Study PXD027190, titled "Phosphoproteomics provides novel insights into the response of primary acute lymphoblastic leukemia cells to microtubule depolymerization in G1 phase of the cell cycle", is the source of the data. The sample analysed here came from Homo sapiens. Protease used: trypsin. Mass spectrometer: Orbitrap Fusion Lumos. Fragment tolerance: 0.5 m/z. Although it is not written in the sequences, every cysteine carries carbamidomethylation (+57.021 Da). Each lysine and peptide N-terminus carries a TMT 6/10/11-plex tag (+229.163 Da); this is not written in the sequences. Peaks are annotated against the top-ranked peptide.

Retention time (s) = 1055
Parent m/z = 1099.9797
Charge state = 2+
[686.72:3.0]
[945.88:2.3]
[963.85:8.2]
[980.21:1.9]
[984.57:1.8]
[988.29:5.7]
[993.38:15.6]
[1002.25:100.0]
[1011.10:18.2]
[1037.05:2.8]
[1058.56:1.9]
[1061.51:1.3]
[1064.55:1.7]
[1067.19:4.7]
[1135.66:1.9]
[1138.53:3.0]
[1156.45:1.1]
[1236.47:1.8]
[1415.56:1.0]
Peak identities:
686.72 y4
963.85 y6
1064.55 b7
1236.47 b9
945.88 y6-H2O
1138.53 b9-H3PO4
1415.56 b11-H3PO4
Assignment: AS(ph)GS(ph)ENEGDYNPGRK
Assignment confidence: low, 60%
Alternatives: n/a
Observed mass: 2197.945 Da